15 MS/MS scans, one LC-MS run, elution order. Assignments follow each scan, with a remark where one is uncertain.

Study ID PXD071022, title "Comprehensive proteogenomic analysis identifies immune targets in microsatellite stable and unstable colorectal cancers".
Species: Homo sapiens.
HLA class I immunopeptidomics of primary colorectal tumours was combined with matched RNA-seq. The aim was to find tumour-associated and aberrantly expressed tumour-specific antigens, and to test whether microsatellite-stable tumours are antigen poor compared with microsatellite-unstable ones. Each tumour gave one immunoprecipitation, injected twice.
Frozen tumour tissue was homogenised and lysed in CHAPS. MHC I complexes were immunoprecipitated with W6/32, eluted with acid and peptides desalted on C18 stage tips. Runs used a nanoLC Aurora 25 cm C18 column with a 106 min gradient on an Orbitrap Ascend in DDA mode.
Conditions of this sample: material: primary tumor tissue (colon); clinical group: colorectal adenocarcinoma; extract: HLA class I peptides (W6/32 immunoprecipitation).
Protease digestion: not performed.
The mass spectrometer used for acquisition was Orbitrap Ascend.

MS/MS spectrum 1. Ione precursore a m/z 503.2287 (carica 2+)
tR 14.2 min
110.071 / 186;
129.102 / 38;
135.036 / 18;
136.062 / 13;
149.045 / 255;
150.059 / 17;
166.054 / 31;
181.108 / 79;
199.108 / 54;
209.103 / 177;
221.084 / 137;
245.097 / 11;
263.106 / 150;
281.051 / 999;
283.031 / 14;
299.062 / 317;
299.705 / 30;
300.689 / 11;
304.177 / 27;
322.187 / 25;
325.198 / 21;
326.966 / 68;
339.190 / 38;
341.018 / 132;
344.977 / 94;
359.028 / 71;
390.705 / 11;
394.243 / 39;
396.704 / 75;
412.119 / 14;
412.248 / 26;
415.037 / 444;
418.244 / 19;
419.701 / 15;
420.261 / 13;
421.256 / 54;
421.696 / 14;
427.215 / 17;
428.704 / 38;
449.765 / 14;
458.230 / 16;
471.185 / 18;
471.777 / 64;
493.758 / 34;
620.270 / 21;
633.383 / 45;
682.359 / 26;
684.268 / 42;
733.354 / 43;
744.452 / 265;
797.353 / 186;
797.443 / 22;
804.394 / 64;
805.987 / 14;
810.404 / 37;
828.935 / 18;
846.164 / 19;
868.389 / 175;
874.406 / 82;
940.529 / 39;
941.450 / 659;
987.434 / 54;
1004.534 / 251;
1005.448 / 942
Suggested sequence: HAIKSGM[Oxidation]DM (good, 90%)
Mods: oxidation on M7 | Formula: C40H68N12O14S2 | Precursor error: +0.9 ppm | Source protein: Methionine synthase (MTR, Q99707) | Neutral mass: 1004.443 Da
Annotation:
imm(H): 110.071
y1+: 150.059
a2+: 181.108
b2+: 209.103
b3-H2O+: 304.177
b3+: 322.187
y3+: 412.119
b8-H2O++: 419.701
b8++: 428.704
y6-CH4SO+: 620.270
y6+: 684.268
y7-CH4SO+: 733.354
y7+: 797.353
y8-CH4SO+: 804.394
y8+: 868.389
precursor+: 1005.448

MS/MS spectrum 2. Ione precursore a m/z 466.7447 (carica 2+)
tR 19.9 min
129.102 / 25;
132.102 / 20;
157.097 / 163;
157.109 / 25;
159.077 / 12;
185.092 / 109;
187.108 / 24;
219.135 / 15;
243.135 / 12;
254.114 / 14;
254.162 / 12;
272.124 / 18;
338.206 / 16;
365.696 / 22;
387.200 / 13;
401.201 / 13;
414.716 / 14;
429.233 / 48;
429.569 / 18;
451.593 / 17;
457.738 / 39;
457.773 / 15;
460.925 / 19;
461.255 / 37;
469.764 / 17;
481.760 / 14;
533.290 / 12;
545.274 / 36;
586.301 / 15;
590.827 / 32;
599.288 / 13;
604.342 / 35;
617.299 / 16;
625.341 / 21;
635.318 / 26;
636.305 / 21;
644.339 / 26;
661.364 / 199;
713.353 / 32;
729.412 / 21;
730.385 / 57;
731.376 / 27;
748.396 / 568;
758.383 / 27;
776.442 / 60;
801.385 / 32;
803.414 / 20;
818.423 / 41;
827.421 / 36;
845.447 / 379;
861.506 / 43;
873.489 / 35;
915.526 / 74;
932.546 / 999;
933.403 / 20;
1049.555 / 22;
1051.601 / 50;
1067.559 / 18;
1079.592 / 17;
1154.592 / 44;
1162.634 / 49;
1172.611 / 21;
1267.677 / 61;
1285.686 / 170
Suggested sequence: SPSGTRSQL (firm, 99%)
Mods: none | Formula: C37H65N13O15 | Precursor error: +2.7 ppm | Source protein: Proprotein convertase subtilisin/kexin type 5 (PCSK5, Q92824) | Neutral mass: 931.475 Da
Annotation:
y1+: 132.102
a2+: 157.097
int GT: 159.077
b2+: 185.092
y2-NH3+: 243.135
b3-H2O+: 254.114
b3+: 272.124
y7-H2O++: 365.696
b8++: 401.201
y8-NH3++: 414.716
precursor-H2O++: 457.738
b6+: 586.301
y5+: 604.342
y6-NH3+: 644.339
y6+: 661.364
y7-H2O+: 730.385
y7-NH3+: 731.376
y7+: 748.396
b8+: 801.385
y8+: 845.447

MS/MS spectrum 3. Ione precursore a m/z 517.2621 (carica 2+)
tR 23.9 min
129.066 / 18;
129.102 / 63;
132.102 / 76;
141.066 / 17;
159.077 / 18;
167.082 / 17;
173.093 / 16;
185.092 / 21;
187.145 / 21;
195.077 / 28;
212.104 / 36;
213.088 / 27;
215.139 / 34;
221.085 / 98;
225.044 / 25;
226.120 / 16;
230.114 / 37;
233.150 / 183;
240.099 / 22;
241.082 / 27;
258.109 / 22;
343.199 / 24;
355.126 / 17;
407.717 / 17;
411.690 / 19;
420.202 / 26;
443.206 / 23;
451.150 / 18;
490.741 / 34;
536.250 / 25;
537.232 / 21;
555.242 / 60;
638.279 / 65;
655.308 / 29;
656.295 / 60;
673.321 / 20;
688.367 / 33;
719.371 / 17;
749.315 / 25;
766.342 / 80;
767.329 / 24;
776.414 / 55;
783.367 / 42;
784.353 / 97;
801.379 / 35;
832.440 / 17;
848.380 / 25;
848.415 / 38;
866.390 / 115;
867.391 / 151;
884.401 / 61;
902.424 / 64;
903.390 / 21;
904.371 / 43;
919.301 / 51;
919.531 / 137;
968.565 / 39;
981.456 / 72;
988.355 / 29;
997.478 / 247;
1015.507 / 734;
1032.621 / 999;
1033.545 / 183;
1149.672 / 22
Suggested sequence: QEDKATQTL (firm, 99%)
Mods: none | Formula: C42H72N12O18 | Precursor error: +0.9 ppm | Source protein: Bcl-2-modifying factor (BMF, Q96LC9) | Neutral mass: 1032.510 Da
Annotation:
y1+: 132.102
y2-H2O+: 215.139
a2+: 230.114
y2+: 233.150
b2-H2O+: 240.099
b2-NH3+: 241.082
b2+: 258.109
y3-H2O+: 343.199
b3-H2O+: 355.126
b8-NH3++: 443.206
b5-NH3+: 555.242
b6-H2O+: 655.308
b6-NH3+: 656.295
b6+: 673.321
y7+: 776.414
b7-H2O+: 783.367
b7-NH3+: 784.353
b7+: 801.379
b8-H2O+: 884.401
b8+: 902.424

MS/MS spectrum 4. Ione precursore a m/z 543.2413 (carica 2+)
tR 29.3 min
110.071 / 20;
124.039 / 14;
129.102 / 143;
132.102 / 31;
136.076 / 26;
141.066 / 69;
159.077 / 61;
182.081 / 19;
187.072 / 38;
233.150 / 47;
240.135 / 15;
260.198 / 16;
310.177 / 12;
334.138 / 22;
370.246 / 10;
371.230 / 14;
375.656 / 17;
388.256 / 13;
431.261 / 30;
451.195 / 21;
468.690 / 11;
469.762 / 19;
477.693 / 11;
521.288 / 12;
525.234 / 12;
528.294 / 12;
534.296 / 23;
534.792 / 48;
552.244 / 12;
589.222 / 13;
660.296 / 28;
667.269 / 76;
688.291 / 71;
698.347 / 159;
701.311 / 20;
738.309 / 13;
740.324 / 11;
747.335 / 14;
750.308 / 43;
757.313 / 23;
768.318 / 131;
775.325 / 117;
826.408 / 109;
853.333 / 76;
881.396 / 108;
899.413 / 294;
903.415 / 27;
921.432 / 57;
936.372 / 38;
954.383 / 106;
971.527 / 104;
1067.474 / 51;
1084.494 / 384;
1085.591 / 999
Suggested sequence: GEPTHDTDTL (firm, 99%)
Mods: none | Formula: C44H68N12O20 | Precursor error: +0.7 ppm | Source protein: F-box only protein 11 (FBXO11, Q86XK2) | Neutral mass: 1084.468 Da
Annotation:
imm(H): 110.071
y1+: 132.102
a2+: 159.077
b2+: 187.072
y2+: 233.150
int PTHD: 451.195
b9-H2O++: 468.690
b9++: 477.693
int PTHDT: 552.244
int PTHDTD: 667.269
y6+: 701.311
b7+: 738.309
b8+: 853.333
y8-H2O+: 881.396
y8+: 899.413
b9-H2O+: 936.372
b9+: 954.383

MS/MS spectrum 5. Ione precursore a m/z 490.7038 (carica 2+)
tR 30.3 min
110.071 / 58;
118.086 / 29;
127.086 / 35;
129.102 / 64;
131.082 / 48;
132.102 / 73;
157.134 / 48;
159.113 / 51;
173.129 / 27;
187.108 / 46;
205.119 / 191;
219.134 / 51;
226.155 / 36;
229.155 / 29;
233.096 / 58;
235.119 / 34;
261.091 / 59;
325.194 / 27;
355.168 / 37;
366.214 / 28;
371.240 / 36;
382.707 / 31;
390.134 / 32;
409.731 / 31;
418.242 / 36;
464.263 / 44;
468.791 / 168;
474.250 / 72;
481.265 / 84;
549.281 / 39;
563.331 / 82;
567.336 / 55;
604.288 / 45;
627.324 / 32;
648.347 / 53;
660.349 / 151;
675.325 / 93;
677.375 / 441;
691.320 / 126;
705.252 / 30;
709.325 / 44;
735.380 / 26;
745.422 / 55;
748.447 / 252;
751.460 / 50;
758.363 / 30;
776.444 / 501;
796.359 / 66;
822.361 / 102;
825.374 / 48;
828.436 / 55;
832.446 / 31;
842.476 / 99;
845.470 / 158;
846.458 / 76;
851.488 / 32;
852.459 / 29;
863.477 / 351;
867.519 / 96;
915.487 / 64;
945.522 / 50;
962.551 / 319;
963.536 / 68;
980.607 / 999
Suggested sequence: MEESNNGSL (good, 90%)
Mods: none | Formula: C37H61N11O18S | Precursor error: +1.4 ppm | Source protein: Signal transducer and activator of transcription 3 (STAT3, P40763) | Neutral mass: 979.393 Da
Annotation:
y1+: 132.102
y2+: 219.134
a2+: 233.096
b2+: 261.091
b3+: 390.134
b6+: 705.252

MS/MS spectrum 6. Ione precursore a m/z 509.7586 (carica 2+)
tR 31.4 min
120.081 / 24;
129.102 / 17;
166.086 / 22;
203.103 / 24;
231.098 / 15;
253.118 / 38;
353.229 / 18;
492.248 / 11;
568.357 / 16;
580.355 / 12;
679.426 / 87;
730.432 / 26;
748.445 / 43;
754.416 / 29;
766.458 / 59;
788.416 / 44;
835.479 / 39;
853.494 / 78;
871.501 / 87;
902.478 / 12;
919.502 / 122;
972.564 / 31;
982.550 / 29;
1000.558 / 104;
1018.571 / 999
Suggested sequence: TEEEQAAKL (tentative, 60%)
Neutral mass: 1017.503 Da
Annotation:
a2+: 203.103
b2+: 231.098
y7+: 788.416
Probably co-isolated: VPRPTKSSF [z=2] - y1+ 166.086, y2+ 253.118, b3+ 353.229, b6+ 679.426, b7+ 766.458, b8+ 853.494, y8+ 919.502

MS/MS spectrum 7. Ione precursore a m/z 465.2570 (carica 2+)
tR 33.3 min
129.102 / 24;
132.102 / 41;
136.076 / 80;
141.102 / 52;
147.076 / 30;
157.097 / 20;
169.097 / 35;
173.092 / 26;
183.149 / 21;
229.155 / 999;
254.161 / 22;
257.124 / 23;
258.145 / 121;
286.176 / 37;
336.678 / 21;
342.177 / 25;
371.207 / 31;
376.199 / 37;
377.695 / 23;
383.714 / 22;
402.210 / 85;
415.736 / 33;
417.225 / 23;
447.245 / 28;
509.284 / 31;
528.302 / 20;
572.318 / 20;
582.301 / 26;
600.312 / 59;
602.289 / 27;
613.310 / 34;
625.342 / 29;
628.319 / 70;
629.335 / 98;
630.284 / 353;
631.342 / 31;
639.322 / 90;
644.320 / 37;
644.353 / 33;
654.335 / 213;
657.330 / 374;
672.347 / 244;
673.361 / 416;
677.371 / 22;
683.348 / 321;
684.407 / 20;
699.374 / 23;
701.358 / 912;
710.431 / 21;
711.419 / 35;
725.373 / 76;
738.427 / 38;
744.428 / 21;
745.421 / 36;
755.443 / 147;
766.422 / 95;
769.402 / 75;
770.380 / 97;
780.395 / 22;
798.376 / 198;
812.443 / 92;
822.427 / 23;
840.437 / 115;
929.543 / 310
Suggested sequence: SSARPTTPL (firm, 99%)
Mods: none | Formula: C39H68N12O14 | Precursor error: +1.8 ppm | Source protein: F-BAR domain only protein 2 (FCHO2, Q0JRZ9) | Neutral mass: 928.499 Da
Annotation:
y1+: 132.102
a2+: 147.076
y2+: 229.155
int RP: 254.161
b7-H2O++: 342.177
b4+: 402.210
y5+: 528.302
a6+: 572.318
b6-H2O+: 582.301
b6+: 600.312
a7+: 673.361
b7-H2O+: 683.348
y6+: 684.407
b7+: 701.358
y7+: 755.443
b8-H2O+: 780.395

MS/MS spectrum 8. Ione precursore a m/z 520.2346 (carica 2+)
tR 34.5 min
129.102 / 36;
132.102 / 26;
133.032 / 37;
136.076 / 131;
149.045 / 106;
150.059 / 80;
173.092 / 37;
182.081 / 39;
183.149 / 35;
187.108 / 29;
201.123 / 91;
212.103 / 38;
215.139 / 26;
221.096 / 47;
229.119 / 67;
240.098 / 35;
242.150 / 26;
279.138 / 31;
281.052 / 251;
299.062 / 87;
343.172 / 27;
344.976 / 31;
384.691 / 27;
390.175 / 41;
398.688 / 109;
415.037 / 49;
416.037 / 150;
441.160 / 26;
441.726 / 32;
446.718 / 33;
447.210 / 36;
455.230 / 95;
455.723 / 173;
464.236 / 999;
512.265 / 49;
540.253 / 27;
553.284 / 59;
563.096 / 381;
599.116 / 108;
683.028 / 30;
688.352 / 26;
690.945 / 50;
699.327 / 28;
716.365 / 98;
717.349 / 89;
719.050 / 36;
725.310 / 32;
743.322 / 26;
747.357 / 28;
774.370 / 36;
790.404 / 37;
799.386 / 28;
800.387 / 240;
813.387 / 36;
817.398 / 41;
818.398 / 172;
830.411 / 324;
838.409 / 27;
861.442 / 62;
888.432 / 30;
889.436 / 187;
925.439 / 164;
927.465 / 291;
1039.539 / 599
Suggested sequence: VEEQSSTM[Oxidation]L (good, 90%)
Mods: oxidation on M8 | Formula: C41H70N10O19S | Precursor error: +0.7 ppm | Source protein: Pyridine nucleotide-disulfide oxidoreductase domain-containing protein 1 (PYROXD1, Q8WU10) | Neutral mass: 1038.455 Da
Annotation:
y1+: 132.102
a2+: 201.123
y2-CH4SO+: 215.139
b2+: 229.119
y2+: 279.138
b7-H2O+: 743.322
y7-CH4SO+: 747.357

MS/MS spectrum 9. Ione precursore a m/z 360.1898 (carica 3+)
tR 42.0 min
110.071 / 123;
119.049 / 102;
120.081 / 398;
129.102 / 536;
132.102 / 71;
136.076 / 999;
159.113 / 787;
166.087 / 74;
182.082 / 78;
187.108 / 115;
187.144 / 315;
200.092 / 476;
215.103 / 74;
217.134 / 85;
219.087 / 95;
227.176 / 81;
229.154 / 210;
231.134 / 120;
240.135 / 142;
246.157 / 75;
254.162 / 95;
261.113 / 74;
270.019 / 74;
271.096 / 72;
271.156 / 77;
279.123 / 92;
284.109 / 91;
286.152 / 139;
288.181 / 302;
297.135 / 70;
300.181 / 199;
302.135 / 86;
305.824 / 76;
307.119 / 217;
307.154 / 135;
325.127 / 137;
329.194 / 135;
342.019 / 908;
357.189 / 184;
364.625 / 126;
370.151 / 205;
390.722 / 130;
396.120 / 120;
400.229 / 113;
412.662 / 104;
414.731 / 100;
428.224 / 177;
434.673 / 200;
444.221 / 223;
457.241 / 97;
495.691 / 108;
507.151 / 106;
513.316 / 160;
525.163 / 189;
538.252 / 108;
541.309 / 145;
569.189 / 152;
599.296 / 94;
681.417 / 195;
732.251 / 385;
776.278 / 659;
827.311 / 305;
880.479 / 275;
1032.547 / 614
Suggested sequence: REAALKEDF (good, 90%)
Mods: none | Formula: C47H75N13O16 | Precursor error: +1.9 ppm | Source protein: SUN domain-containing protein 2 (SUN2, Q9UH99) | Neutral mass: 1077.548 Da
Annotation:
imm(F): 120.081
y1+: 166.087
y4-NH3++: 261.113
b5++: 271.156
b2+: 286.152
a3+: 329.194
b3+: 357.189
b7-H2O++: 390.722
a4+: 400.229
b4+: 428.224
b8++: 457.241
a5+: 513.316
y4+: 538.252
b5+: 541.309

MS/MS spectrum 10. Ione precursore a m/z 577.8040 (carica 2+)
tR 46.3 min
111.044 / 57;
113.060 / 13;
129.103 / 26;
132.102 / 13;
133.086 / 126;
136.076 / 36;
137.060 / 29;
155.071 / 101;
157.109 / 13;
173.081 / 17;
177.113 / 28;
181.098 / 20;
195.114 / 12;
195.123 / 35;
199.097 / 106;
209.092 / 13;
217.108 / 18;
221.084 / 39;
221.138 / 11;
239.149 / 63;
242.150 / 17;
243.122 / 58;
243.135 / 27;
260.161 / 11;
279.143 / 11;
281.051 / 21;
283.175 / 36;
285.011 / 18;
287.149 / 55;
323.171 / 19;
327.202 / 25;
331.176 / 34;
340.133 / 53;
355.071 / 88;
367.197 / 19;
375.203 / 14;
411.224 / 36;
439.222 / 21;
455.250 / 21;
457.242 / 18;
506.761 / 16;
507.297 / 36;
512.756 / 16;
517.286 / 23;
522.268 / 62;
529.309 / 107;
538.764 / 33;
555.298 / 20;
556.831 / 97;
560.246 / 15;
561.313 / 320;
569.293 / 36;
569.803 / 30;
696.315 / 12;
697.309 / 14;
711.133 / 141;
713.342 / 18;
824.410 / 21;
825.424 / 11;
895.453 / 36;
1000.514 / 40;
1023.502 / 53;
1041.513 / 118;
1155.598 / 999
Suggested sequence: [Gln->pyro-Glu]-QPMAERKAQL (good, 90%)
Mods: cyclisation to pyroglutamate on the N-terminus | Formula: C49H83N15O15S | Precursor error: +1.8 ppm | Source protein: Microtubule-actin cross-linking factor 1, isoforms 1/2/3/4/5 (MACF1, Q9UPN3) | Neutral mass: 1153.593 Da
Annotation:
y1+: 132.102
a2+: 181.098
b2+: 209.092
y2-H2O+: 242.150
y2-NH3+: 243.135
y2+: 260.161
b3+: 340.133
b8-H2O++: 439.222
precursor-NH3++: 569.293
b6+: 696.315
b7+: 824.410
b8+: 895.453
b9+: 1023.502

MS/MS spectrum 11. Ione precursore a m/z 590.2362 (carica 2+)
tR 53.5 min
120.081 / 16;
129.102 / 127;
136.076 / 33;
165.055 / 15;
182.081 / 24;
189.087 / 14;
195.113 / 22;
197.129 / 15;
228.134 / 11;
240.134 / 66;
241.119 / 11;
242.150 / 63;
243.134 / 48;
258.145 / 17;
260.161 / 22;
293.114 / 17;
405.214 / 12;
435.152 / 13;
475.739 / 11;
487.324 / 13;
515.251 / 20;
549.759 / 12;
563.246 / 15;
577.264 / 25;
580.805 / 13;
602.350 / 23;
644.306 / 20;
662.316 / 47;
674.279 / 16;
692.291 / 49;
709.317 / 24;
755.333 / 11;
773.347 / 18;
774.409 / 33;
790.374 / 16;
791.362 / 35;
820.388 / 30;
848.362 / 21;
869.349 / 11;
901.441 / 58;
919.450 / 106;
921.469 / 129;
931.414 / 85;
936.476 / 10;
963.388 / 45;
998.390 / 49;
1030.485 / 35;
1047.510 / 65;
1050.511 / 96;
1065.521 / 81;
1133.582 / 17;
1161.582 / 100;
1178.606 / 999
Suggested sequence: DTDYRSMEY (good, 90%)
Mods: none | Formula: C49H70N12O20S | Precursor error: +2.4 ppm | Source protein: RNA-binding protein 6 (RBM6, P78332) | Neutral mass: 1178.458 Da
Annotation:
imm(Y): 136.076
y1+: 182.081
a2+: 189.087
y2-H2O+: 293.114
y6+: 848.362
b7+: 869.349
y7+: 963.388
b8+: 998.390
Probably co-isolated: KEFGDDKVQL [z=2] - b2+ 258.145, y2+ 260.161, b3+ 405.214, y4+ 487.324, b5+ 577.264, y5+ 602.350, b6+ 692.291, b7+ 820.388, b8+ 919.450, y8+ 921.469, b9+ 1047.510, y9+ 1050.511

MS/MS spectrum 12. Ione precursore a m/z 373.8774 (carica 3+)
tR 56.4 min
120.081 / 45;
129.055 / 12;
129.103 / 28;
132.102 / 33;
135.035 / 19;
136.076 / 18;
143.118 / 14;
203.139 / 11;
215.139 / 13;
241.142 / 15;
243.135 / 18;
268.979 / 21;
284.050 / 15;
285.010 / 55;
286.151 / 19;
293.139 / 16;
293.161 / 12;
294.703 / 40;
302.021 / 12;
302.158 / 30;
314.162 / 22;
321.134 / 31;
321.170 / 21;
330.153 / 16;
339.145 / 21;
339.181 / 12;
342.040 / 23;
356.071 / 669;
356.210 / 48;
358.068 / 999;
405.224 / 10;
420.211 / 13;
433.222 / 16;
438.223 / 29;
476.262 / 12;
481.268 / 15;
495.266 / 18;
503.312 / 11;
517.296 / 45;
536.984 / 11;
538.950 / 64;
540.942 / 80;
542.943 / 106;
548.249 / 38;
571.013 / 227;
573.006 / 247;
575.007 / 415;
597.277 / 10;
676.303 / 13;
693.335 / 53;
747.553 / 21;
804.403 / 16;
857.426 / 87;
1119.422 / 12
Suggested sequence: REFDQKALL (good, 90%)
Mods: none | Formula: C50H82N14O15 | Precursor error: +1.7 ppm | Source protein: Guanine nucleotide-binding protein subunit alpha-12 (GNA12, Q03113) | Neutral mass: 1118.610 Da
Annotation:
imm(F): 120.081
y1+: 132.102
b2+: 286.151
a3+: 405.224
b3+: 433.222
b7++: 438.223
b4+: 548.249
b5+: 676.303
b6+: 804.403
b7-H2O+: 857.426

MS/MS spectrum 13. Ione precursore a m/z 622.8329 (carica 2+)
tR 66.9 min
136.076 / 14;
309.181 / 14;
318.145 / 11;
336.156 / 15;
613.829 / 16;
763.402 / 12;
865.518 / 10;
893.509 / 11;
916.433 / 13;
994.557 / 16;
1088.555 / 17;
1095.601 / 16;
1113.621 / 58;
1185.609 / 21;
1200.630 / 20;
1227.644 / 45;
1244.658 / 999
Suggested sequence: RPRPSWITTM (good, 90%)
Mods: none | Formula: C55H89N17O14S | Precursor error: +1.4 ppm | Source protein: Lysosomal Pro-X carboxypeptidase (PRCP, P42785) | Neutral mass: 1243.651 Da
Annotation:
precursor-H2O++: 613.829
b6-NH3+: 763.402
a7+: 865.518
b7+: 893.509
b8+: 994.557
y9+: 1088.555
b9+: 1095.601
precursor+: 1244.658

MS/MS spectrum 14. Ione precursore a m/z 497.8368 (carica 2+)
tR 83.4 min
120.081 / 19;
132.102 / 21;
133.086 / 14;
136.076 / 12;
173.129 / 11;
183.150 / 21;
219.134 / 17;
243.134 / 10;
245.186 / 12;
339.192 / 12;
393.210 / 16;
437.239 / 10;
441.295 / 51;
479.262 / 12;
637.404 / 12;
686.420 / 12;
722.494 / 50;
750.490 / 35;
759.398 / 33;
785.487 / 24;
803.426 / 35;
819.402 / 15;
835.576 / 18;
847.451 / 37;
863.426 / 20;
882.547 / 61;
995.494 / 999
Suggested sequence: IPIKQGILL (good, 90%)
Mods: none | Formula: C48H87N11O11 | Precursor error: +0.4 ppm | Source protein: Arf-GAP with GTPase, ANK repeat and PH domain-containing protein 3 (AGAP3, Q96P47) | Neutral mass: 993.659 Da
Annotation:
y1+: 132.102
a2+: 183.150
y2+: 245.186
y8++: 441.295
b6+: 637.404
a7+: 722.494
b7+: 750.490

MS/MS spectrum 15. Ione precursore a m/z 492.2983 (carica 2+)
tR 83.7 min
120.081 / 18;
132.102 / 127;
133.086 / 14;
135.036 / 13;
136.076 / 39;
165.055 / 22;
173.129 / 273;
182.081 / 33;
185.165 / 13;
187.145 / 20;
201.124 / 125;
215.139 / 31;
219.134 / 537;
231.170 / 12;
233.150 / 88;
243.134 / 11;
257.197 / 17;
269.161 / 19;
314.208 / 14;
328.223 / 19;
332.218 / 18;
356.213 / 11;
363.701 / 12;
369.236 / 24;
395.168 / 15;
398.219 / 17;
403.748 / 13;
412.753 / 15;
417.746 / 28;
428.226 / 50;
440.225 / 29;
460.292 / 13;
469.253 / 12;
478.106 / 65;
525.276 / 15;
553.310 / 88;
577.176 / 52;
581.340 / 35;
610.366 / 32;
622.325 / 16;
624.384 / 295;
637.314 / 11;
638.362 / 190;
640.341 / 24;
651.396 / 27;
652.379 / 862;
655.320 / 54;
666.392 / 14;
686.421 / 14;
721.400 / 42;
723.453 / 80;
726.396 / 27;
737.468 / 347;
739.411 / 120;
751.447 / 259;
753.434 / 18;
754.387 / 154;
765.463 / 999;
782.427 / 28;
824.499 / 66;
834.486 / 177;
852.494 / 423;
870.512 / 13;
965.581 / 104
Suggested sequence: APRDLVISI (good, 95%)
Mods: none | Formula: C44H78N12O13 | Precursor error: +0.9 ppm | Source protein: Sialic acid-binding Ig-like lectin 10 (SIGLEC10, Q96LC7) | Neutral mass: 982.582 Da
Annotation:
y1+: 132.102
y2-H2O+: 201.124
y2+: 219.134
y3-H2O+: 314.208
y3+: 332.218
b8-H2O++: 417.746
b4+: 440.225
b5+: 553.310
int PRDLV: 581.340
a6+: 624.384
b6+: 652.379
a7+: 737.468
b7+: 765.463
a8+: 824.499
b8-H2O+: 834.486
b8+: 852.494